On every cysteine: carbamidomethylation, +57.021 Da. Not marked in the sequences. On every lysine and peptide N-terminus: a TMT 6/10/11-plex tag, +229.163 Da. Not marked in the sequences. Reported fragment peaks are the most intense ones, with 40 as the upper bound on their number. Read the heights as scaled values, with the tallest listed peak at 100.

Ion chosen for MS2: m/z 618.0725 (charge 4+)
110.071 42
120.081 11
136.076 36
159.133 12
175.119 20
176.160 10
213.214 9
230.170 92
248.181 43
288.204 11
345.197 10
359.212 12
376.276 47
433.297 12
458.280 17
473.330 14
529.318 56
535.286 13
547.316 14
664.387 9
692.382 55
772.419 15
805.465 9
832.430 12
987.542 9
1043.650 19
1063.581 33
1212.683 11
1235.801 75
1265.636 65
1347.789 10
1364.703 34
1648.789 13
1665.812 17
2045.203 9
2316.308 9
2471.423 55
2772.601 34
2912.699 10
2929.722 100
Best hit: EVAYLGNEVSDEECLKR
ID confidence: 99%
Modifications: only the fixed ones | Calculated monoisotopic mass: 2468.2623 Da | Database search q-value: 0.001 | Protein match: N-acylneuraminate cytidylyltransferase (CMAS, Q8NFW8) | Position in protein: 367-383 | Species: Homo sapiens | Measured neutral mass: 2468.261 Da
What each peak is:
110.071 42 n/a
120.081 11 n/a
136.076 36 immonium Y
159.133 12 n/a
175.119 20 y1
176.160 10 n/a
213.214 9 n/a
230.170 92 intact tag
248.181 43 n/a
288.204 11 n/a
345.197 10 n/a
359.212 12 b1
376.276 47 n/a
433.297 12 n/a
458.280 17 b2
473.330 14 n/a
529.318 56 b3
535.286 13 n/a
547.316 14 n/a
664.387 9 a4
692.382 55 b4
772.419 15 n/a
805.465 9 b5
832.430 12 n/a
987.542 9 n/a
1043.650 19 n/a
1063.581 33 y6
1212.683 11 n/a
1235.801 75 n/a
1265.636 65 y8
1347.789 10 n/a
1364.703 34 y9
1648.789 13 n/a
1665.812 17 n/a
2045.203 9 n/a
2316.308 9 n/a
2471.423 55 n/a
2772.601 34 n/a
2912.699 10 n/a
2929.722 100 n/a

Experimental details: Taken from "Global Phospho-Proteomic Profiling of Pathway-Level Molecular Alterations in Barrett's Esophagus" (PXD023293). Taxonomy: Homo sapiens. Pilot study mapping proteome and phosphoproteome changes in Barrett's esophagus lesions versus paired adjacent normal squamous tissue and biopsies from non-Barrett's patients. Two cohorts of ten biopsies each (discovery, deeply fractionated; validation, shallow) were TMT-multiplexed, with phosphopeptide enrichment. Cleavage enzyme: trypsin. MS/MS acquired on Q Exactive HF-X. Fragment m/z values are singly charged equivalents where a charge could be assigned, and as recorded otherwise.